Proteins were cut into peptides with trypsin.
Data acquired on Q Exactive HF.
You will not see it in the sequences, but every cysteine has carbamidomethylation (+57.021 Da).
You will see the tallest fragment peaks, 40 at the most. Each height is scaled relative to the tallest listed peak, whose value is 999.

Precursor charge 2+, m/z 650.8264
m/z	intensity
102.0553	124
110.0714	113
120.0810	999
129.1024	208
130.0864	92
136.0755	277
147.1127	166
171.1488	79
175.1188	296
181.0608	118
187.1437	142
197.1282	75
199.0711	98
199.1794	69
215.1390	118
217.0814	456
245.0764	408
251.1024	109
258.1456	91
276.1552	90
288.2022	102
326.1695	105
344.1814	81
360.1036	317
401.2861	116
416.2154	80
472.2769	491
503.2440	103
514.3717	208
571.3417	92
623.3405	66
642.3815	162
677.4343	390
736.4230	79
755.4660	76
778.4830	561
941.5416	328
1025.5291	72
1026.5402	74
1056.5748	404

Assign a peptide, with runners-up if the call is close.
DEDYTYLILR, 99%

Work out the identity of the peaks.
102.0553 [E immonium]; 136.0755 [Y immonium]; 175.1188 [y1]; 217.0814 [a2]; 245.0764 [b2]; 288.2022 [y2]; 360.1036 [b3]; 401.2861 [y3]; 514.3717 [y4]; 677.4343 [y5]; 778.4830 [y6]; 941.5416 [y7]; 1056.5748 [y8]

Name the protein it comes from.
Apolipoprotein B-100 (APOB, P04114), residues 481 to 490.

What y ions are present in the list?
y1, y2, y3, y4, y5, y6, y7 and y8.